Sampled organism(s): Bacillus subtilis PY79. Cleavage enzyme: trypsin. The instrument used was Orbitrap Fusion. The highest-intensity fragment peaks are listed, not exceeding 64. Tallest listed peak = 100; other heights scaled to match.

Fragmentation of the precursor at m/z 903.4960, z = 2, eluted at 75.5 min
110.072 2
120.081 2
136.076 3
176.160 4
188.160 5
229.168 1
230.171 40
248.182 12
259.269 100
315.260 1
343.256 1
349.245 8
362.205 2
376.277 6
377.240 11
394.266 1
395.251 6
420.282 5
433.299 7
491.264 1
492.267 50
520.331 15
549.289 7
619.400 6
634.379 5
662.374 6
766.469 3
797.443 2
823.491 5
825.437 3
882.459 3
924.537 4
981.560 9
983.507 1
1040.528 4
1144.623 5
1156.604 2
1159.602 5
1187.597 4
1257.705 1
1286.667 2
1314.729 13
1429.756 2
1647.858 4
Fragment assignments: 376.277 (y1); 433.299 (y2); 520.331 (y3); 619.400 (y4); 766.469 (y5); 823.491 (y6); 924.537 (y7); 981.560 (y8); 1144.623 (y9); 1257.705 (y10); 1314.729 (y11); 1429.756 (y12); 377.240 (b1); 492.267 (b2); 549.289 (b3); 662.374 (b4); 825.437 (b5); 882.459 (b6); 983.507 (b7); 1040.528 (b8); 1187.597 (b9); 1286.667 (b10); 349.245 (a1); 634.379 (a4); 797.443 (a5); 1159.602 (a9); 120.081 (Imm-F); 136.076 (Imm-Y); 230.171 (whole tag)
Shortlist:
- (+229.16)-FN(+0.98)GLYGTGFVSGK(+229.16), probability 99%
Formula: C79[13C]8H130N16[15N]2O23 | Error: +0.5 ppm | Bonds covered: 12 of 12 | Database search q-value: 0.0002 | Observed mass: 1804.977 Da